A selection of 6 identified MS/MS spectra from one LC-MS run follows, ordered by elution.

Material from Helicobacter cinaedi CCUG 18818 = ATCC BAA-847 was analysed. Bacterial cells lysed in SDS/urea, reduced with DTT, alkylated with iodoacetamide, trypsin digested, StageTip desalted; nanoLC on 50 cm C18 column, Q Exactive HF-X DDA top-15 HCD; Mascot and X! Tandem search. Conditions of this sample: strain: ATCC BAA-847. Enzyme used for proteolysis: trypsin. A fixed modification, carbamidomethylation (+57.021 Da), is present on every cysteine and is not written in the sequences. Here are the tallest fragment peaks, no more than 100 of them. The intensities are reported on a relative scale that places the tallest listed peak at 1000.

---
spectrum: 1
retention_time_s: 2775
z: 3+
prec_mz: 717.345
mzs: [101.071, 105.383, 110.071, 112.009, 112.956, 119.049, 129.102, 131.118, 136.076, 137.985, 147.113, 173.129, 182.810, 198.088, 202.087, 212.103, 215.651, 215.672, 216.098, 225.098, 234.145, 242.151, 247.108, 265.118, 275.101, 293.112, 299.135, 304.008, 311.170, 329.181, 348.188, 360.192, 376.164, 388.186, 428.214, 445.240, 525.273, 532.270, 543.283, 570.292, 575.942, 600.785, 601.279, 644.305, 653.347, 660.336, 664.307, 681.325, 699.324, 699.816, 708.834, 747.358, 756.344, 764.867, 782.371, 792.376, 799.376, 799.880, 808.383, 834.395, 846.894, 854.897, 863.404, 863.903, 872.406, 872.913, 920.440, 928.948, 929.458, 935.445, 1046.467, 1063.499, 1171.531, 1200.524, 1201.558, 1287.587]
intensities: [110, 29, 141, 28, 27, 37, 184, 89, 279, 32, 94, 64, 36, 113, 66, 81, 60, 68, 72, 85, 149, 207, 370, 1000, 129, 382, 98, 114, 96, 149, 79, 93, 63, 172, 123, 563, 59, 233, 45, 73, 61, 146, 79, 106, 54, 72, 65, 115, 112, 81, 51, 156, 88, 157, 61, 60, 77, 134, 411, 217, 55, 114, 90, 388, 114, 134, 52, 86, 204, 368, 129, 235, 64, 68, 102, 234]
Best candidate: EYLQSLQSHQTSSQSPNSK via the M+1 peak - very high
Elemental formula: C89H141N27O35
Backbone bonds with an ion: 16 of 18
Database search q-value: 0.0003
Assignments: 101.071 (immonium Q); 110.071 (immonium H); 129.102 (y1-H2O); 136.076 (immonium Y); 147.113 (y1); 198.088 (int(QS-H2O)); 212.103 (int(PN)); 216.098 (int(QS)); 225.098 (int(SH)); 234.145 (y2); 242.151 (int(LQ)); 265.118 (a2); 275.101 (b2-H2O); 293.112 (b2); 299.135 (int(SPN)); 311.170 (int(LQS-H2O)); 329.181 (int(LQS)); 348.188 (y3); 388.186 (b3-H2O); 428.214 (y4-NH3); 445.240 (y4); 532.270 (y5); 600.785 (y11^2); 644.305 (y12^2); 660.336 (y6); 699.324 (y13-H2O^2); 699.816 (y13-NH3^2); 747.358 (y7); 756.344 (y14-NH3^2); 764.867 (y14^2); 799.376 (y15-H2O^2); 799.880 (y15-NH3^2); 808.383 (y15^2); 834.395 (y8); 863.404 (y16-H2O^2); 863.903 (y16-NH3^2); 872.406 (y16^2); 872.913 (y16^2 iso1); 920.440 (y17-NH3^2); 928.948 (y17^2); 929.458 (y17^2 iso1); 935.445 (y9); 1046.467 (y10-NH3); 1063.499 (y10); 1287.587 (y12)

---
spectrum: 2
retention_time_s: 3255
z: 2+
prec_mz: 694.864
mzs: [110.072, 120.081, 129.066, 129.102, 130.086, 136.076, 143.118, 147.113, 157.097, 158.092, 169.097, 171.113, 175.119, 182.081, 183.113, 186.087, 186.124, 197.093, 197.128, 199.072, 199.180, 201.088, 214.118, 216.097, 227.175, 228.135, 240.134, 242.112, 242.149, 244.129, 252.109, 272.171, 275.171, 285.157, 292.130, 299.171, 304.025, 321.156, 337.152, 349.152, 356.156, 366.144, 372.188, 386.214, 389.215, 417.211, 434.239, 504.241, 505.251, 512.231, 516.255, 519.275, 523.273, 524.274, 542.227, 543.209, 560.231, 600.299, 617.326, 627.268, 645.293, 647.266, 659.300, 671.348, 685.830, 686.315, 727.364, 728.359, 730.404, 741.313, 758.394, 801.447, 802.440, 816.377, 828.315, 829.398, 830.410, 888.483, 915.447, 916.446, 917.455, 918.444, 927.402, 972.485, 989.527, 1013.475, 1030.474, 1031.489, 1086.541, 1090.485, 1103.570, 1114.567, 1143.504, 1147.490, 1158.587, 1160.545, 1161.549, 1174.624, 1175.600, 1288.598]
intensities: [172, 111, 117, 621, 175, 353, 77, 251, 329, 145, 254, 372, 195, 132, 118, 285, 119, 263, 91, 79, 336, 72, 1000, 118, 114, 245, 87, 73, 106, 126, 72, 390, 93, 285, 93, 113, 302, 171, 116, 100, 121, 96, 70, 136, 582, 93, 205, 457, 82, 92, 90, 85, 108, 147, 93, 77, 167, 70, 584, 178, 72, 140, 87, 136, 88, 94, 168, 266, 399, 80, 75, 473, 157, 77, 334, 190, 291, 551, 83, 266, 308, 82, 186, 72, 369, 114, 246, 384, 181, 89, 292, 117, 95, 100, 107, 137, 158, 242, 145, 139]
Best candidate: VNANTSAILDNGAK via the M+1 peak - very high
Elemental formula: C57H98N18O22
Backbone bonds with an ion: 11 of 13
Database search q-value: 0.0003
Protein's organism: Helicobacter cinaedi
Assignments: 129.102 (y1-H2O); 130.086 (y1-NH3); 147.113 (y1); 186.124 (a2); 197.093 (b2-NH3); 214.118 (b2); 275.171 (y3); 285.157 (b3); 372.188 (y4-NH3); 389.215 (y4); 504.241 (y5); 600.299 (y6-NH3); 617.326 (y6); 730.404 (y7); 801.447 (y8); 888.483 (y9); 989.527 (y10); 1086.541 (y11-NH3); 1103.570 (y11)

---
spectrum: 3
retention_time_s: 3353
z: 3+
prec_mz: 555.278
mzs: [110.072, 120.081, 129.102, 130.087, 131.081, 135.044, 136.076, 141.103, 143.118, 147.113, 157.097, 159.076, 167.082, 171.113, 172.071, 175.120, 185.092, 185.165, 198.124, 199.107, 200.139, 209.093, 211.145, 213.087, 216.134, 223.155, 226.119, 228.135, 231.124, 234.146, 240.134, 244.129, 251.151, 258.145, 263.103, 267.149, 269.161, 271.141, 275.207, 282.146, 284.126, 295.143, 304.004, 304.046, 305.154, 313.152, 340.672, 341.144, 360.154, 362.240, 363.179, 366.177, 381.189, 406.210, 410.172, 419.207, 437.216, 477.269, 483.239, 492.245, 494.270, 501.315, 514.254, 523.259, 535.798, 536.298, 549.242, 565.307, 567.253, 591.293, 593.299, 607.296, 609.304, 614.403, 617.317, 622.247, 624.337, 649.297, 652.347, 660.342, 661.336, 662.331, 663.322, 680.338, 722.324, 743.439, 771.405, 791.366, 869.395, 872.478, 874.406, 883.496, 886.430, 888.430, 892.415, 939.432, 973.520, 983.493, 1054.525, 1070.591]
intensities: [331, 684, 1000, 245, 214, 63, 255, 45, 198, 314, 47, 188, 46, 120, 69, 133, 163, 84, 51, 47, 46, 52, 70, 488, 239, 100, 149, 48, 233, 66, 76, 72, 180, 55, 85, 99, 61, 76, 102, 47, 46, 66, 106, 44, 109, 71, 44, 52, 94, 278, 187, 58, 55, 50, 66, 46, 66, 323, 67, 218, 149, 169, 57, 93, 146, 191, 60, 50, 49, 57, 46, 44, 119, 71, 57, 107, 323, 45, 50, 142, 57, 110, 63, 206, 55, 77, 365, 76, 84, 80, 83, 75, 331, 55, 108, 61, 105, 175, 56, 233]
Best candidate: DKHLN(deam)APDFFDSKK via the M+1 peak - high
Elemental formula: C75H111N19O24
Backbone bonds with an ion: 12 of 13
Protein's organism: Helicobacter cinaedi
Assignments: 110.072 (immonium H); 120.081 (immonium F); 129.102 (y1-H2O); 130.087 (y1-NH3); 147.113 (y1); 185.092 (int(PD-CO)); 213.087 (int(PD)); 216.134 (a2); 223.155 (int(HL-CO)); 226.119 (b2-H2O); 244.129 (b2); 251.151 (int(HL)); 263.103 (int(DF)); 267.149 (int(FF-CO)); 275.207 (y2); 284.126 (int(N(deam)AP)); 295.143 (int(FF)); 305.154 (b5^2); 340.672 (b6^2); 360.154 (int(PDF)); 362.240 (y3); 363.179 (b3-H2O); 366.177 (int(HLN(deam))); 381.189 (b3); 410.172 (int(DFF)); 437.216 (int(HLN(deam)A)); 477.269 (y4); 483.239 (y8-H2O^2); 492.245 (y8^2); 494.270 (b4); 591.293 (b5-H2O); 609.304 (b5); 624.337 (y5); 652.347 (a6); 662.331 (b6-H2O); 680.338 (b6); 771.405 (y6); 869.395 (y7-NH3); 874.406 (b8-H2O); 886.430 (y7); 892.415 (b8); 983.493 (y8); 1054.525 (y9)

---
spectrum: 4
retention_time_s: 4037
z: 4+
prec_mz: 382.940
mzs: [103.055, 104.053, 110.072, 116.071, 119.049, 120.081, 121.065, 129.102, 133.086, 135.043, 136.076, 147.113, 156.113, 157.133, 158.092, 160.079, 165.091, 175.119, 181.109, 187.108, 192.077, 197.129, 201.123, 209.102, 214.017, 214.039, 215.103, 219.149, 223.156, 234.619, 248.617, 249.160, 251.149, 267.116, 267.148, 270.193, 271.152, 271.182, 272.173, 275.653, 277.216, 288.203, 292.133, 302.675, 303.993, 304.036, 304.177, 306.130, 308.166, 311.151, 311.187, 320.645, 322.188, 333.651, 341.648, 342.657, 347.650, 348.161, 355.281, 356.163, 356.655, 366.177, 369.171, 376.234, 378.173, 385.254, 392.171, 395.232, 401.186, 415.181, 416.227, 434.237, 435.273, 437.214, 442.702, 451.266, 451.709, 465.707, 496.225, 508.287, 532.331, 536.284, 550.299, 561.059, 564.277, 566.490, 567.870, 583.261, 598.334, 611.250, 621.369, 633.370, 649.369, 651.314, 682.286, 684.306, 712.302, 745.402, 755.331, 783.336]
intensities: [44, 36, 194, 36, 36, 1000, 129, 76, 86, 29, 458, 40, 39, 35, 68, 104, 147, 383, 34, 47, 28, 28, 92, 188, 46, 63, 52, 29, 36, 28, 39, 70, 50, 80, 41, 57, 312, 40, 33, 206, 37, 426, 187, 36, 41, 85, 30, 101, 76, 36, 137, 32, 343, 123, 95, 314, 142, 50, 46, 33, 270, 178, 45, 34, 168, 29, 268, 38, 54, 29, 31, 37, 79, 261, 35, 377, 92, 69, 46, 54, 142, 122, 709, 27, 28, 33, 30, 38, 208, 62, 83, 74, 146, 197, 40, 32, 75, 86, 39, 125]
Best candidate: TDDRSHAFFYIR via the M+1 peak - very high
Elemental formula: C69H98N20O20
Backbone bonds with an ion: 6 of 11
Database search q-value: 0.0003
Protein's organism: Helicobacter cinaedi
Assignments: 110.072 (immonium H); 120.081 (immonium F); 136.076 (immonium Y); 158.092 (y1-NH3); 175.119 (y1); 270.193 (y2-H2O); 288.203 (y2); 347.650 (b6-H2O^2); 356.655 (b6^2); 392.171 (b7^2); 434.237 (y3-NH3); 451.266 (y3); 465.707 (b8^2); 496.225 (int(DRSH)); 598.334 (y4); 684.306 (a6); 712.302 (b6); 745.402 (y5); 783.336 (b7)

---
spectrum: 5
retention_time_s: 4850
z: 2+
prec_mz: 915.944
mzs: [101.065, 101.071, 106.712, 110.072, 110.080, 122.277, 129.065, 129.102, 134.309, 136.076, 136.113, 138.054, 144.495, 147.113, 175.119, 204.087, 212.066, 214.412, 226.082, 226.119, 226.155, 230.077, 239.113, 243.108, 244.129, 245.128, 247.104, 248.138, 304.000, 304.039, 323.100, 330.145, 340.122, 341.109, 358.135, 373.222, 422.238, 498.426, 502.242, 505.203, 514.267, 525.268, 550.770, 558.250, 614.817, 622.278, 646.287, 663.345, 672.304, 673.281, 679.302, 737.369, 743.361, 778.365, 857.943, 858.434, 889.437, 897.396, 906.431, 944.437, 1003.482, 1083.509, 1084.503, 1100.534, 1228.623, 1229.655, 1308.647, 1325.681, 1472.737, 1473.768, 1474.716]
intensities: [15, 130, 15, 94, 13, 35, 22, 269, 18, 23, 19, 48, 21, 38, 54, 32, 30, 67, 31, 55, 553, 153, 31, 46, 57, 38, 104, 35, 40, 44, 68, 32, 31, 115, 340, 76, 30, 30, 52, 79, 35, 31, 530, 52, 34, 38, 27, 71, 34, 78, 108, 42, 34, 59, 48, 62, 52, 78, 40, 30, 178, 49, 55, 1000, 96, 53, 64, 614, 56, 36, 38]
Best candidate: DNQFPKPPQVGGMMQR via the M+1 peak - very high
Elemental formula: C78H124N24O23S2
Backbone bonds with an ion: 11 of 15
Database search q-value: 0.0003
Protein's organism: Helicobacter cinaedi
Assignments: 101.071 (immonium Q); 175.119 (y1); 212.066 (b2-H2O); 226.119 (int(PQ)); 226.155 (int(PK)); 230.077 (b2); 243.108 (int(NQ)); 245.128 (int(FP)); 340.122 (b3-H2O); 341.109 (b3-NH3); 358.135 (b3); 373.222 (int(FPK)); 422.238 (int(PPQV)); 502.242 (y9^2); 505.203 (b4); 550.770 (y10^2); 614.817 (y11^2); 622.278 (y5); 663.345 (y12^2); 679.302 (y6); 778.365 (y7); 906.431 (y8); 1003.482 (y9); 1083.509 (y10-NH3); 1084.503 (y10-NH3 iso1); 1100.534 (y10); 1228.623 (y11); 1308.647 (y12-NH3); 1325.681 (y12); 1472.737 (y13)

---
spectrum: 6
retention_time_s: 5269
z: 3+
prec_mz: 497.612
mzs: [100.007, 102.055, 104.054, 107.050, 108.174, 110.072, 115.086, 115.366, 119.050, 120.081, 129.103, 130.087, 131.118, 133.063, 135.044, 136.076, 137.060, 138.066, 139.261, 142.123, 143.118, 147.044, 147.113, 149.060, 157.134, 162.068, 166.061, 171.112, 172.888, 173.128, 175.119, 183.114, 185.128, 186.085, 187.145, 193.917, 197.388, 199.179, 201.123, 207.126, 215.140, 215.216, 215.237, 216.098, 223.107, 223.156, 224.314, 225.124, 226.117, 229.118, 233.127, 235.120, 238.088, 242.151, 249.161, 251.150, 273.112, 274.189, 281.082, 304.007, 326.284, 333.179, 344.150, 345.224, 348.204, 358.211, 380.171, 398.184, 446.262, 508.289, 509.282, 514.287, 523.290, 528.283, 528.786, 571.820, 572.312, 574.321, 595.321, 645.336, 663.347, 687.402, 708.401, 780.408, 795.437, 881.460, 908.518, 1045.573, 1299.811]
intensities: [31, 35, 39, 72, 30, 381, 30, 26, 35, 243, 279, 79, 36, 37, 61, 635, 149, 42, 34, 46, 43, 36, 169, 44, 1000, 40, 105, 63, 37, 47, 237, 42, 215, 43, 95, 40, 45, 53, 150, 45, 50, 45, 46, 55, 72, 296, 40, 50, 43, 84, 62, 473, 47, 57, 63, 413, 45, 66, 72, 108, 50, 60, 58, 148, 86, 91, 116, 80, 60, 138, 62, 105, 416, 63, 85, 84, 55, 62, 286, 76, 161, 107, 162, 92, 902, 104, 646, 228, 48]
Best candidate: AIYPHLSISYAVR via the M+1 peak - very high
Elemental formula: C70H108N18O18
Backbone bonds with an ion: 11 of 12
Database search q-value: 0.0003
Protein's organism: Helicobacter cinaedi
Assignments: 110.072 (immonium H); 136.076 (immonium Y); 143.118 (int(AV-CO)); 157.134 (a2); 171.112 (int(AV)); 173.128 (int(LS-CO)); 175.119 (y1); 183.114 (int(LS-H2O)); 185.128 (b2); 201.123 (int(LS)); 207.126 (int(PH-CO)); 223.156 (int(HL-CO)); 235.120 (int(PH)); 251.150 (int(HL)); 274.189 (y2); 345.224 (y3); 348.204 (int(PHL)); 398.184 (int(YPH)); 508.289 (y4); 514.287 (y9-H2O^2); 523.290 (y9^2); 571.820 (y10^2); 595.321 (y5); 708.401 (y6); 795.437 (y7); 908.518 (y8); 1045.573 (y9)